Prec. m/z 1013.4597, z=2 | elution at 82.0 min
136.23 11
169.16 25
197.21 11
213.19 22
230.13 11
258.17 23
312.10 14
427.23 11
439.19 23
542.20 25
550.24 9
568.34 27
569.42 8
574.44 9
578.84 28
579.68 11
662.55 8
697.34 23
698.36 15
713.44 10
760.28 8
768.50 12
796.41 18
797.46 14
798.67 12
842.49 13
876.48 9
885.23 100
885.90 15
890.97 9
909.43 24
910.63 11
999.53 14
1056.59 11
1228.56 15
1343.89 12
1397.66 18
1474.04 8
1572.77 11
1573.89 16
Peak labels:
439.19 y3 +YEK
568.34 y4 +E
697.34 y5 +E
796.41 y6 +V
909.43 y7 +L
1056.59 y8 +F
1572.77 y13
885.23 y15++ +PV
258.17 b2 +WA
550.24 y4-H2O
230.13 a2
136.23 Imm-Y
910.63 y7 isotope
Call: WAPVDDDGNFLVEEYEK (confident, 99%)
Modified residues: none
Molecular formula: C92H128N20O32
Mass error: +2.2 ppm
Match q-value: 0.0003
From protein: Cysteine desulfurase (sufS, A0A1S1NXI1)

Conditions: Taxonomy: Methylorubrum extorquens PA1. Sample conditions: strain: PA1; material: bacterial cells. Enzyme: trypsin. Instrument and fragmentation method: Orbitrap Fusion, HCD. Expect fragment mass errors of up to 0.5 m/z.